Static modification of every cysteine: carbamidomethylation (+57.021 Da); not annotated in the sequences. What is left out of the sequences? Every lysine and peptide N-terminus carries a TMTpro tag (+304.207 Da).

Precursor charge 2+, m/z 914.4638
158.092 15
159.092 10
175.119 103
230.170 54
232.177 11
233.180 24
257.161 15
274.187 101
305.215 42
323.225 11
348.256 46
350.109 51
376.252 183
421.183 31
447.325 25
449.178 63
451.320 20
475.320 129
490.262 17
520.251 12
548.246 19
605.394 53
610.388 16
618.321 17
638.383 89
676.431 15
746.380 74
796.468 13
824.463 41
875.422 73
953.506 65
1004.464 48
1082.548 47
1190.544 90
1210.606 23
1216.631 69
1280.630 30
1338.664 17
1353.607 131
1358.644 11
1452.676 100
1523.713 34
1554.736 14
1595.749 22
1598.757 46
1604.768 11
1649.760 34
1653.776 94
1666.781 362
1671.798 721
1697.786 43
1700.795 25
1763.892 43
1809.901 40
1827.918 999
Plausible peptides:
- AVYWEEQQSEVR (confidence 99%)
PTMs: only the fixed ones | Formula: C75[13C]7H123N19[15N]2O26 | Theoretical neutral mass: 1826.9124 Da | Share of listed intensity explained: 57% | Protein match: SEC23-interacting protein (SEC23IP, A0A9F2WJX7) | Protein positions: 327-338 | Observed mass: 1826.913 Da
Peak labels: 158.09 (y1-NH3), 159.09 (imm(W)), 175.12 (y1), 257.16 (y2-NH3), 274.19 (y2), 305.22 (intact tag), 348.26 (a1), 376.25 (b1), 447.33 (a2), 475.32 (b2), 490.26 (y4), 610.39 (a3), 618.32 (y5), 638.38 (b3), 746.38 (y6), 796.47 (a4), 824.46 (b4), 875.42 (y7), 953.51 (b5), 1004.46 (y8), 1082.55 (b6), 1190.54 (y9), 1210.61 (b7), 1338.66 (b8), 1353.61 (y10), 1452.68 (y11), 1554.74 (b10), 1827.92 (prec)

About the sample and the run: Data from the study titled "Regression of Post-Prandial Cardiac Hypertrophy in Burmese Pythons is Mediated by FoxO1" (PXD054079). The sample was taken from Python bivittatus. Protease for the digest: trypsin. Note that the instrument was Q Exactive HF-X. These are deconvoluted peaks, so an ion of higher charge, the precursor included, can appear at its 1+ m/z.